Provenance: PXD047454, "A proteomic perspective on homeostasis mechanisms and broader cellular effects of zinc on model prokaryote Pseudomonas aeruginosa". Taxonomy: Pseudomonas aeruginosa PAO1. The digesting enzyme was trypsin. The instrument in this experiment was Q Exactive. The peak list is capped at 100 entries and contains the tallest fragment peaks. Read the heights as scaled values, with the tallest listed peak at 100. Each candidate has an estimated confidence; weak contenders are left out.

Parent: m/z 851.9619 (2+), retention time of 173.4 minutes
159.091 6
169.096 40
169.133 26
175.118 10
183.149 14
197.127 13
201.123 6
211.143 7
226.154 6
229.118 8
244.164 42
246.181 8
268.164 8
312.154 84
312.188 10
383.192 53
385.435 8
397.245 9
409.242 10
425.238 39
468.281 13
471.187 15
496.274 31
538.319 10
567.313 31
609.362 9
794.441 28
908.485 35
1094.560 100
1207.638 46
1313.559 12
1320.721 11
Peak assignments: 159.09: immonium W; 169.10: b2; 169.13: int PV-CO; 197.13: int PV; 201.12: int DL-CO; 229.12: int DL; 246.18: y2; 268.16: b3; 312.15: int PVD; 383.19: b4; 409.24: y3; 425.24: int PVDL; 468.28: a5; 496.27: b5; 538.32: int PVDLL; 567.31: y5; 609.36: b6; 794.44: y8; 908.49: y9; 1094.56: y10; 1207.64: y11; 1320.72: y12
Best hit: APVDLLWNGGIGTYVK
Est. probability: 99%
Mods: none; Molecular formula: C80H123N19O22; Monoisotopic mass: 1701.9090 Da; Precursor error: +0.1 ppm; Bond coverage: 10 of 15; Source protein: NAD-specific glutamate dehydrogenase (gdhB, Q9HZE0); Taxon: Pseudomonas aeruginosa